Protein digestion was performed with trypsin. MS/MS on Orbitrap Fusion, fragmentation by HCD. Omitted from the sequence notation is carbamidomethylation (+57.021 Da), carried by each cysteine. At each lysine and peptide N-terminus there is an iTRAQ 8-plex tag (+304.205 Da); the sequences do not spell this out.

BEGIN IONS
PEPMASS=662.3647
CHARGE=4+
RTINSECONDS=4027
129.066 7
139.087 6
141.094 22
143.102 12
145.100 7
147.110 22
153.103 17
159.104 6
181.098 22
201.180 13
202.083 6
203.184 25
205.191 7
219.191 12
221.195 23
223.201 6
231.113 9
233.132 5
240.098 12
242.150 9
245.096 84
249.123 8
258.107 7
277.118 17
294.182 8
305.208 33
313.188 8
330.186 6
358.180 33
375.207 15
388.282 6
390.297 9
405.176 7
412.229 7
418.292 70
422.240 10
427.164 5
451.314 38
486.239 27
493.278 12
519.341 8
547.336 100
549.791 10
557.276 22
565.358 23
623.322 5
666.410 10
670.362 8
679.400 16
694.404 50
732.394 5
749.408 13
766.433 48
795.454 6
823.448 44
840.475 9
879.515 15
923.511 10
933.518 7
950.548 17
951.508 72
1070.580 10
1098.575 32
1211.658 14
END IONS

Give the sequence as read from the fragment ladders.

In neutral form, the 4+ precursor at m/z 662.3647 has a mass of 2645.430 Da.

y series, C-terminal end first, starting from the mass of water plus a proton (19.018):
y1 451.314: +432.296 = K(+304.21)
y2 565.358: +114.044 = N
y3 679.400: +114.042 = N
y4 766.433: +87.033 = S
y5 879.515: +113.082 = L/I
y6 950.548: +71.033 = A
Subtracting the last y ion from MH+: 1695.89 = residues left unassigned

b series read N-terminus first; origin at a proton (1.007):
b1 418.292: +417.285 = L/I with the terminal +304.21
b2 547.336: +129.044 = E
b3 694.404: +147.068 = F
b4 823.448: +129.044 = E
b5 951.508: +128.060 = Q
b6 1098.575: +147.067 = F
b7 1211.658: +113.083 = L/I

Given the precursor mass, the b ion at 1211.658 and the y ion at 950.548 break bonds that are 485.24 apart: residues left unassigned

These singly charged ions give only part of the sequence: LEFEQFL[485.24]ALSNNK. Read L as L or I.

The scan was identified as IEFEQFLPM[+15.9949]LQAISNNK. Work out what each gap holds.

PM[+15.9949]LQ weighs 485.231, for the gap of 485.24.
Peptide mass: 2645.435 Da (calculated).

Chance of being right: 99%
Matched peaks: [(202.083, "int SN"), (240.098, "int EQ-H2O"), (242.150, "int LQ"), (245.096, "int PM[+15.9949]"), (249.123, "int EF-CO"), (258.107, "int EQ"), (277.118, "int EF"), (313.188, "int LQA"), (358.180, "int LPM[+15.9949]"), (375.207, "y4-NH3^2+"), (390.297, "a1"), (405.176, "int FEQ"), (418.292, "b1"), (451.314, "y1"), (519.341, "a2"), (547.336, "b2"), (557.276, "int PM[+15.9949]LQA"), (565.358, "y2"), (666.410, "a3"), (679.400, "y3"), (694.404, "b3"), (749.408, "y4-NH3"), (766.433, "y4"), (795.454, "a4"), (823.448, "b4"), (879.515, "y5"), (923.511, "a5"), (933.518, "y6-NH3"), (950.548, "y6"), (951.508, "b5"), (1070.580, "a6"), (1098.575, "b6"), (1211.658, "b7")]